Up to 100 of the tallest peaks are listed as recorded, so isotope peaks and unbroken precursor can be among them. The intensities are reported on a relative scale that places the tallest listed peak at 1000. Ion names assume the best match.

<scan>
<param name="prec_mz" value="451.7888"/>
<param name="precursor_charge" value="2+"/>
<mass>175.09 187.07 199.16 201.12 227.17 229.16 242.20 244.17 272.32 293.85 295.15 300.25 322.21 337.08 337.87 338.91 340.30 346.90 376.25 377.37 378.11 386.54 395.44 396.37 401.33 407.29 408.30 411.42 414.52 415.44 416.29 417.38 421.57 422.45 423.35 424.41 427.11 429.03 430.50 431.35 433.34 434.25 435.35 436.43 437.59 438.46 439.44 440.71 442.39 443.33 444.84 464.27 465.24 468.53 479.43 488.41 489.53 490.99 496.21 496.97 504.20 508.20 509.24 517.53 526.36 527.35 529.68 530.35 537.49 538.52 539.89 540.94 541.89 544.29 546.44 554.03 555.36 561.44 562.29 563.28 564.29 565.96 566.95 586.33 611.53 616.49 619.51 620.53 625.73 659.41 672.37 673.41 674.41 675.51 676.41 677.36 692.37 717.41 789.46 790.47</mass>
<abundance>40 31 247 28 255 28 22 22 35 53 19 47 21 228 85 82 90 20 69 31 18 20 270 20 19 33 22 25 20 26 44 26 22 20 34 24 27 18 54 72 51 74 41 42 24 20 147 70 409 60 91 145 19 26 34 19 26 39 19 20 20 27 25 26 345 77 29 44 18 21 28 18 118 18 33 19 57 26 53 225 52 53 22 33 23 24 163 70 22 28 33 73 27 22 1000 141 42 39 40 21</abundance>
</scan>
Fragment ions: 676.41 = y6, 442.39 = precursor-H2O++, 395.44 = y7++, 227.17 = b2, 199.16 = a2, 563.28 = y5, 439.44 = b4, 464.27 = y4, 677.36 = y6 isotope, 340.30 = b3, 564.29 = y5 isotope, 789.46 = y7, 407.29 = y3, 244.17 = y2, 790.47 = y7 isotope, 322.21 = b3-H2O, 465.24 = y4 isotope
Peptide matches:
1) LIIVGYPK - 0.99
Mass error: -0.7 ppm
Cleavages seen: 6 of 7
Observed mass: 901.563 Da

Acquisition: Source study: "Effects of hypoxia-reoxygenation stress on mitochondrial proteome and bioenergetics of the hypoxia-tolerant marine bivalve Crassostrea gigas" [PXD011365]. Taxon: Magallana gigas. Protease: trypsin. Fragment masses are of low resolution, good to about 0.5 m/z.